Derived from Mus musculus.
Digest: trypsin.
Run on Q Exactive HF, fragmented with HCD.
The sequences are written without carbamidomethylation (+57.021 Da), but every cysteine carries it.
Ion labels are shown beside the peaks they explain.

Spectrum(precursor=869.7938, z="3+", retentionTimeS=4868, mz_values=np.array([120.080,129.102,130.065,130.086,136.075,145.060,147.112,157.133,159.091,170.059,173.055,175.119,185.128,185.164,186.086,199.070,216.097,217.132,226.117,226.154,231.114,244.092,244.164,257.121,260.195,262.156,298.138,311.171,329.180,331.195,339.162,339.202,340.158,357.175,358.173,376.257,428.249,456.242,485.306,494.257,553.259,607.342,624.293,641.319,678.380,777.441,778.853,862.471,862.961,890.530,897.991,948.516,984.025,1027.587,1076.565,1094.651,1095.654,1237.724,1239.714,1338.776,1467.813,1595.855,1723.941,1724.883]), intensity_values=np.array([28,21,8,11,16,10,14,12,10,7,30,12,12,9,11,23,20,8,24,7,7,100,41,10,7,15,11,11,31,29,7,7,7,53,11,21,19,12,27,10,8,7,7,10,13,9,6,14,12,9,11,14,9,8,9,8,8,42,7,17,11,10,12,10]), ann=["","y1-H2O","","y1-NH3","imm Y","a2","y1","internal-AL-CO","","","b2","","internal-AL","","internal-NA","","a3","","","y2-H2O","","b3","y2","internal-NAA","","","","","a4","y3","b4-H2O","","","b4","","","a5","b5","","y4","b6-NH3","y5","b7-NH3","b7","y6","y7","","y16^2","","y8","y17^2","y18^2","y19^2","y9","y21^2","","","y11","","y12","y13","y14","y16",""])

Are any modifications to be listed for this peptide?
Yes. On the peptide: deamidation on N1.

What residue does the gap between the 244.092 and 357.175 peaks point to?
A residue mass of 113.084, that of leucine or isoleucine (L/I), matches the observed gap of 113.083.

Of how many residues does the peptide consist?
26 residues.

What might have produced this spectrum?
N(+0.98)GALVNAATAGAQETPLHLVALYSPK (prob. 95%)

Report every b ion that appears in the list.
b2, b3, b4, b5 and b7.

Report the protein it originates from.
Rabankyrin-5 (Ankfy1, Q810B6), residues 311 to 336.

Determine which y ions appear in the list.
y1, y2, y3, y4, y5, y6, y7, y8, y9, y11, y12, y13, y14, y16, y17, y18, y19 and y21.

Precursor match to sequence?
The theoretical m/z is 869.7974, which gives an error of -4.2 ppm.